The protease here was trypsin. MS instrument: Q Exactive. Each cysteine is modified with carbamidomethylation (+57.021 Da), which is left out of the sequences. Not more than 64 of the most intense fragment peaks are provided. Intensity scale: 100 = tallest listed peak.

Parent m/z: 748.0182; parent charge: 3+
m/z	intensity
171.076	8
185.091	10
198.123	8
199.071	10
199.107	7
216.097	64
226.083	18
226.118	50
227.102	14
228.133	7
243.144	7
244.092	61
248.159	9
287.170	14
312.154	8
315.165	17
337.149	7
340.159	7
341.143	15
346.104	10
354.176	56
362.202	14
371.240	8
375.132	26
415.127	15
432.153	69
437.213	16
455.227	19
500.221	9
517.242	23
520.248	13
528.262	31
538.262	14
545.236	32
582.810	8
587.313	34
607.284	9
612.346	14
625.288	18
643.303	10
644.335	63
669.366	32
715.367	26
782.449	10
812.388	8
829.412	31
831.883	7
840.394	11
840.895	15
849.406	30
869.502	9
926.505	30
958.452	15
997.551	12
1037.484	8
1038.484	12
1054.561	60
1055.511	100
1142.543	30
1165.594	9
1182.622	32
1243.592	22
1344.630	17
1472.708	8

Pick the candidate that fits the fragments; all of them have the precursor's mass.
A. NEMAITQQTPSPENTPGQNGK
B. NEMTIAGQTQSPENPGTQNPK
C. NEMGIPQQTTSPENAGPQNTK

Best fit: C
Totals of matched b and y ions: 2 for A, 4 for B and 17 for C.

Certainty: 99%
Ions assigned: SP internal 185.091; PQ-CO internal 198.123; PE-CO internal 199.107; a2 216.097; b2-H2O 226.083; PQ internal 226.118; PE internal 227.102; b2 244.092; y2 248.159; PQN internal 340.159; PEN internal 341.143; PQQ internal 354.176; y3 362.202; b3 375.132; b4-NH3 415.127; b4 432.153; PQQT internal 455.227; a5 517.242; y10++ 528.262; b5 545.236; y5 587.313; PQQTTS internal 643.303; y6 644.335; y7 715.367; y8-NH3 812.388; y8 829.412; y16-H2O++ 840.394; y16-NH3++ 840.895; y16++ 849.406; y9 958.452; y10-NH3 1038.484; y10 1055.511; y11 1142.543; y12 1243.592; y13 1344.630